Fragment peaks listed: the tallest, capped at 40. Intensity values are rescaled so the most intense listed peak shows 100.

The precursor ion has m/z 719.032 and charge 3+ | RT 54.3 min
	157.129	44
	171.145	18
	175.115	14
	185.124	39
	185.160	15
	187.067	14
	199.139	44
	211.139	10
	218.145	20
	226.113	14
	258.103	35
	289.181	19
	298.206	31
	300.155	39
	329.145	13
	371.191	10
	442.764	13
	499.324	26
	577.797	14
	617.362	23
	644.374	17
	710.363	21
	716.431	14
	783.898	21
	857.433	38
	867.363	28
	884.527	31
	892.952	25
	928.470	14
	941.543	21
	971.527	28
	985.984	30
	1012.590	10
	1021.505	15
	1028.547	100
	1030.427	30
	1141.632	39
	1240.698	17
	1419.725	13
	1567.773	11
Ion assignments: 300.155 [b3] | 329.145 [int ADAA] | 371.191 [b4] | 442.764 [y8^2+] | 499.324 [y5] | 710.363 [y12^2+] | 783.898 [y13^2+] | 857.433 [y14^2+] | 884.527 [y8] | 892.952 [y15^2+] | 928.470 [y16^2+] | 985.984 [y17^2+] | 1021.505 [y18^2+] | 1419.725 [y12]
Proposed peptide: LADAAFFYQEDRQTPLAAK
Certainty: 99%
Other candidates: none found
Modifications: none
Formula: C98H147N25O30
Calculated mass: 2154.0746 Da
Intensity explained: 32%
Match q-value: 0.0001
Measured neutral mass: 2154.074 Da
Order taken from the database: Y8-D11, R12-T14, P15-K19
Likely interfering peptide: VVVIGGGNVAIDVAR, charge 2, m/z 719.92; its peaks: 644.374 [y6] | 971.527 [y10] | 1028.547 [y11] | 1141.632 [y12] | 1240.698 [y13]

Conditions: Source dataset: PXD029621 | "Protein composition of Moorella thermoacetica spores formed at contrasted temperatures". The sample was prepared from Moorella thermoacetica ATCC 39073. The study asks how sporulation temperature affects the structure and protein composition of Moorella thermoacetica spores. Spores were produced at the optimal (55 °C) or low-limit (45 °C) temperature, and total spore protein extracts were compared by label-free shotgun proteomics on three biological replicates per temperature. Recorded for this sample: strain: ATCC 39073; material: spores; treatment: sporulation at 55 °C; medium: meat liver agar; extract: total spore protein extract. The proteins had been digested by trypsin. Mass spectrometer Exactive Plus, fragmentation HCD.